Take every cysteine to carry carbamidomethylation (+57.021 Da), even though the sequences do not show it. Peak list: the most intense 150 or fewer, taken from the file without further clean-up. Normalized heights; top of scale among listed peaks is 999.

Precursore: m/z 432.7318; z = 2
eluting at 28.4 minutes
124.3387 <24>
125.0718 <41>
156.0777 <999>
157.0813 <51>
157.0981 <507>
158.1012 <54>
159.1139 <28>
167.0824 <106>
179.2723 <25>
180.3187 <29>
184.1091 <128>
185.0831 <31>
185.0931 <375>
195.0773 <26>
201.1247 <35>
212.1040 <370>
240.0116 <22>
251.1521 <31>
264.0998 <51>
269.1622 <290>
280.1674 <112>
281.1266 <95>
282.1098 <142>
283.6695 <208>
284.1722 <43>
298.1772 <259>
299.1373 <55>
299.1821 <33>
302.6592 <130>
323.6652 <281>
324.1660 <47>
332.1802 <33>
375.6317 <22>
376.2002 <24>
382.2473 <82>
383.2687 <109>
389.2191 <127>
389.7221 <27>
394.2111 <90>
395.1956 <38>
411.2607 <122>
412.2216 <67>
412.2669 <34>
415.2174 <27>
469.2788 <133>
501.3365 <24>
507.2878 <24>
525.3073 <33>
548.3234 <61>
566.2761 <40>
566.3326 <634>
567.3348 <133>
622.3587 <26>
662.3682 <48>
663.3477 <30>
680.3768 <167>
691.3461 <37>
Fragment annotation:
y1: 156.08
y1 13C: 157.08
a2: 157.10
a2 13C: 158.10
b2-H2O: 167.08
int. PN-CO: 184.11
b2: 185.09
int. SL: 201.12
int. PN: 212.10
y2-H2O: 251.15
y2: 269.16
int. PSL-H2O: 280.17
b3-H2O: 281.13
b3-NH3: 282.11
y5++: 283.67
y5++ 13C: 284.17
int. PSL: 298.18
b3: 299.14
int. PSL 13C: 299.18
y6-NH3++: 332.18
y3: 382.25
y7++: 389.22
y7++ 13C: 389.72
int. PSLL: 411.26
int. NPSL: 412.22
int. PSLL 13C: 412.27
y4: 469.28
y5-H2O: 548.32
y5: 566.33
y5 13C: 567.33
int. PNPSLL: 622.36
y6-H2O: 662.37
y6-NH3: 663.35
y6: 680.38
Candidate: SPNPSLLH - near certain
Chemical formula: C38H61N11O12
Theoretical neutral mass: 863.4501 Da
Error: -1.2 ppm
Matched intensity: 82%
Bond coverage: 7 of 7
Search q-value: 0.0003
Neutral mass: 863.449 Da
Specificity: one end was not made by the enzyme

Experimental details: Peptides were generated by digestion with trypsin. These are HCD spectra acquired on Orbitrap Exploris 480.